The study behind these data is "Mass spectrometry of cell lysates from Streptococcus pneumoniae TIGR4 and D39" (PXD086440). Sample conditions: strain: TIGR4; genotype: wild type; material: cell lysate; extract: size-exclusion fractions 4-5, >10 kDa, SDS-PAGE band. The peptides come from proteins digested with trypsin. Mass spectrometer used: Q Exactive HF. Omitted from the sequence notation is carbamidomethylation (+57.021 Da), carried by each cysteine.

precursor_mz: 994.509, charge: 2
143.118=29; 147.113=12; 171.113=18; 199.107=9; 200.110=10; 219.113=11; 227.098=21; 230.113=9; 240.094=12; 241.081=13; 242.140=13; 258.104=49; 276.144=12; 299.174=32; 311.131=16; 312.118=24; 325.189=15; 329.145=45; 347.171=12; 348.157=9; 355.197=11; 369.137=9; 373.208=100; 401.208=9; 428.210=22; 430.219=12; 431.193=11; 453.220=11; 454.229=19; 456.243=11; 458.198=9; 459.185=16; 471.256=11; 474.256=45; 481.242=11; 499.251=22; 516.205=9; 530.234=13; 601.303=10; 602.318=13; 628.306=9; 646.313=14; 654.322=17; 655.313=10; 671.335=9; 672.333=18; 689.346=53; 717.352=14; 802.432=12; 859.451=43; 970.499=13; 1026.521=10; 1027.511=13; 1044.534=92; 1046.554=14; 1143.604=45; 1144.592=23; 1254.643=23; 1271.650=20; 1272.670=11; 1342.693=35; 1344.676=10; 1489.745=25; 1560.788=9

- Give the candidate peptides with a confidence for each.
  GIQEAFAQVGQGLSQTPEK
ID confidence: 0.99

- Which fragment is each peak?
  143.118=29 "a2"; 147.113=12 "y1"; 171.113=18 "b2"; 199.107=9 "int TP"; 200.110=10 "n/a"; 219.113=11 "int AF"; 227.098=21 "n/a"; 230.113=9 "int QT"; 240.094=12 "n/a"; 241.081=13 "n/a"; 242.140=13 "n/a"; 258.104=49 "n/a"; 276.144=12 "n/a"; 299.174=32 "b3"; 311.131=16 "n/a"; 312.118=24 "n/a"; 325.189=15 "n/a"; 329.145=45 "int QEA"; 347.171=12 "int FAQ"; 348.157=9 "int EAF"; 355.197=11 "y3-18"; 369.137=9 "n/a"; 373.208=100 "y3"; 401.208=9 "n/a"; 428.210=22 "b4"; 430.219=12 "n/a"; 431.193=11 "n/a"; 453.220=11 "n/a"; 454.229=19 "n/a"; 456.243=11 "y4-18"; 458.198=9 "n/a"; 459.185=16 "n/a"; 471.256=11 "a5"; 474.256=45 "y4"; 481.242=11 "b5-18"; 499.251=22 "b5"; 516.205=9 "n/a"; 530.234=13 "n/a"; 601.303=10 "n/a"; 602.318=13 "y5"; 628.306=9 "b6-18"; 646.313=14 "b6"; 654.322=17 "n/a"; 655.313=10 "n/a"; 671.335=9 "y6-18"; 672.333=18 "y6-17"; 689.346=53 "y6"; 717.352=14 "b7"; 802.432=12 "y7"; 859.451=43 "y8"; 970.499=13 "y9-17"; 1026.521=10 "y10-18"; 1027.511=13 "y10-17"; 1044.534=92 "y10"; 1046.554=14 "n/a"; 1143.604=45 "y11"; 1144.592=23 "n/a"; 1254.643=23 "y12-17"; 1271.650=20 "y12"; 1272.670=11 "n/a"; 1342.693=35 "y13"; 1344.676=10 "n/a"; 1489.745=25 "y14"; 1560.788=9 "y15"

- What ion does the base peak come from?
  The m/z 373.208 peak is y3, meaning the last 3 residues (PEK), charge 1+.

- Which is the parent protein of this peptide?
  PTS system, mannose/fructose/sorbose family protein, IID component (SPD_0262, A0A0H2ZQN6, Streptococcus pneumoniae), residues 231 to 249.